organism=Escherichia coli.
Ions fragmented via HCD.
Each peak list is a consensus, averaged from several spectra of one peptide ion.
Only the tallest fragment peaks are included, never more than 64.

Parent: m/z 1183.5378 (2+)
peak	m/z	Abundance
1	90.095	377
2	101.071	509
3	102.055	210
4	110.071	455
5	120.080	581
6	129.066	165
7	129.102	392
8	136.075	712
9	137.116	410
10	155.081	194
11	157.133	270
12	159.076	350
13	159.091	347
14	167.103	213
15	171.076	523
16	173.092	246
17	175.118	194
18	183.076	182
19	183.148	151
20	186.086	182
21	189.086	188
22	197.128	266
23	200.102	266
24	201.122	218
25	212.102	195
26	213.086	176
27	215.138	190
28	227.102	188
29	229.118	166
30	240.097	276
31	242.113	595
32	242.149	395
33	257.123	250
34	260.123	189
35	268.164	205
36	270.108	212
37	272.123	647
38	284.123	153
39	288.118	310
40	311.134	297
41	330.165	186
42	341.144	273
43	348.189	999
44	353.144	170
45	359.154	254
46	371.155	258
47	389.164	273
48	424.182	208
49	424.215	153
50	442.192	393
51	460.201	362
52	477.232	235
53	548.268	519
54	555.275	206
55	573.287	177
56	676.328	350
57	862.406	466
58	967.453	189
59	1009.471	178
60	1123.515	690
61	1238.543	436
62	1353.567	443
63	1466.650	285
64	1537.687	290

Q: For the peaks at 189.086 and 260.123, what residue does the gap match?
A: The residue mass of alanine (A) is 71.037, which matches the gap of 71.037.

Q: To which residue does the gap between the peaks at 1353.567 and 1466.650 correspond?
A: Measured gap 113.083 versus residue mass 113.084: a match to leucine or isoleucine (L/I).

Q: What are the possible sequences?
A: TSAEALQQAIDDN(+0.98)FWHAEYR [fairly high]

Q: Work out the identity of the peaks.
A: y1 175.118, y8 1123.515, y9 1238.543, y10 1353.567, y11 1466.650, y12 1537.687, b2 189.086, b3 260.123, b4 389.164, b5 460.201, b6 573.287, b2-H2O 171.076, b3-H2O 242.113, b4-H2O 371.155, b5-H2O 442.192, b6-H2O 555.275, int SAE-H2O 270.108, int AEA 272.123, int SAE 288.118, int SAEA 359.154, immonium Q 101.071, immonium E 102.055, immonium H 110.071, immonium F 120.080, immonium Y 136.075, immonium W 159.091

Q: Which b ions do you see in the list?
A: b2, b3, b4, b5 and b6.

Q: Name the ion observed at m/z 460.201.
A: The ion b5 gives the peak at m/z 460.201; it corresponds to the first 5 residues (TSAEA), charge 1+.

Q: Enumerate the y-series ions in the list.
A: y1, y8, y9, y10, y11 and y12.